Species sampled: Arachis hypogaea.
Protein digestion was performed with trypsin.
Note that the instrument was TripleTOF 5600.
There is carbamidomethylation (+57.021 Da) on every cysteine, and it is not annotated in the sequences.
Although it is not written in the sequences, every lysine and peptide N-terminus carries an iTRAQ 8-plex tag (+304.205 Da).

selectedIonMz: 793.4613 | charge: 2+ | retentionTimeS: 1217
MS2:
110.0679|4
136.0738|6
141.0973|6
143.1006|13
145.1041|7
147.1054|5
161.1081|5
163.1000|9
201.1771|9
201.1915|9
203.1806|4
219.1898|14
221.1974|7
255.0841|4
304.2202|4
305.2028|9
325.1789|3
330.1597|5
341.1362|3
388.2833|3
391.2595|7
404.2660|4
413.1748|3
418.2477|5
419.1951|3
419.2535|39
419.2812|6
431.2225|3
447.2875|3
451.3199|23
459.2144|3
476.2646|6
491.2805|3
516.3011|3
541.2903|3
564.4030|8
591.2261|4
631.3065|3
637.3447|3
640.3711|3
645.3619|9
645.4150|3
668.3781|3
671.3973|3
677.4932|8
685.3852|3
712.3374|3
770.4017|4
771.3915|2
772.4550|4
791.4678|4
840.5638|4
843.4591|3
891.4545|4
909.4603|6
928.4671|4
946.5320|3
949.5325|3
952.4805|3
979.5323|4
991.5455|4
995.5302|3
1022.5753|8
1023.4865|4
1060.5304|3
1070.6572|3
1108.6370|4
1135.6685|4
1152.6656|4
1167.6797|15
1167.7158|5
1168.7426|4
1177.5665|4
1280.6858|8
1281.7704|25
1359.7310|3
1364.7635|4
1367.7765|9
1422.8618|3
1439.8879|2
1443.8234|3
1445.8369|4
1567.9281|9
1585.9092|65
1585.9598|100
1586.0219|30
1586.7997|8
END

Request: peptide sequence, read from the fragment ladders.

Converting the precursor at m/z 793.4613 (2+) to neutral mass gives 1584.908 Da.

y series | from C-terminus | start H2O + H+ (19.018):
y1 451.3199: +432.3021 = K(+304.21)
y2 564.4030: +113.0831 = L/I
y3 677.4932: +113.0902 = L/I
y4 840.5638: +163.0706 = Y
y6 1070.6572: +230.0934 = a gap (could be E + T, or M + V, in either order)
From the end of the y ladder to the whole peptide (MH+): 515.26 = an unresolved gap

Series: b; read from: N-terminus; start: a proton (1.007):
b1 419.2535: +418.2462 = N with the terminal +304.21
b2 516.3011: +97.0476 = P
b3 645.3619: +129.0608 = E
b5 909.4603: +264.0984 = a gap (could be T + Y, in either order)
The last b ion falls 658.44 short of MH+ minus water, which corresponds to an unresolved gap

Across the two ladders, b 645.3619 to the complement of y 840.5638: 101.00 = T

The match is the peptide NPETYILK. Its calculated mass is 1584.934 Da. The masses do not tell L from I, so that choice is not read from the ladders.

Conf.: near certain
What each peak is: 451.32 is y(1), 564.40 is y(2), 677.49 is y(3), 840.56 is y(4), 1070.66 is y(6), 1167.68 is y(7), 419.25 is b(1), 516.30 is b(2), 645.36 is b(3), 909.46 is b(5), 891.45 is b(5)-H2O, 391.26 is a(1), 136.07 is imm(Y)